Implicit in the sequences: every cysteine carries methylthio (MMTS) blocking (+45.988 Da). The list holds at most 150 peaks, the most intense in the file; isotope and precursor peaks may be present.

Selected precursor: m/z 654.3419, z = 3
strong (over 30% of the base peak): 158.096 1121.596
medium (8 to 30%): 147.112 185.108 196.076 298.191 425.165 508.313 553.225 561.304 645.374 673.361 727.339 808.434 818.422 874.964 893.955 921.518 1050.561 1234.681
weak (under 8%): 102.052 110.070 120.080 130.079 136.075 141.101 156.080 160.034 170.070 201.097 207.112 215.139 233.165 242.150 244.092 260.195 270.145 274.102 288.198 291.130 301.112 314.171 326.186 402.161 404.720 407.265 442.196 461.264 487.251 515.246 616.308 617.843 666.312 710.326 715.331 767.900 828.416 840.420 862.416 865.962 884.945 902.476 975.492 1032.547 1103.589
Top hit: [+26.0157]-WLTGDQLAELYHTFIK
Reliability: 0.80
Next best: n/a
Neutral mass: 1960.004 Da
Fragment matches: {"1121.596": "y9", "1050.561": "y8", "185.108": "a1", "808.434": "y6", "818.422": "y14^2", "298.191": "a2", "921.518": "y7", "874.964": "y15^2", "1234.681": "y10", "645.374": "y5", "561.304": "y9^2", "147.112": "y1", "727.339": "b6", "673.361": "y11-NH3^2", "508.313": "y4", "767.900": "y13^2", "326.186": "b2", "402.161": "int(TGDQ)", "617.843": "y10^2", "244.092": "int(DQ)", "260.195": "y2", "407.265": "y3", "1032.547": "y8-H2O", "301.112": "int(GDQ)", "120.080": "imm F", "136.075": "imm Y", "840.420": "b7", "1103.589": "y9-H2O", "461.264": "y7^2", "865.962": "y15-H2O^2", "110.070": "imm H", "215.139": "int(LT)", "274.102": "int(TGD)", "242.150": "int(QL)", "314.171": "int(LAE)", "404.720": "y6^2"}

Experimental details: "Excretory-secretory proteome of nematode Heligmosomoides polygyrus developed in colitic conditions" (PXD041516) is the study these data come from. Sample species: Heligmosomoides polygyrus bakeri. Conditions of this sample: material: excretory-secretory products; time: L4 stage (6 days post infection). The peptides result from digestion with trypsin. Measured on LTQ Orbitrap Elite.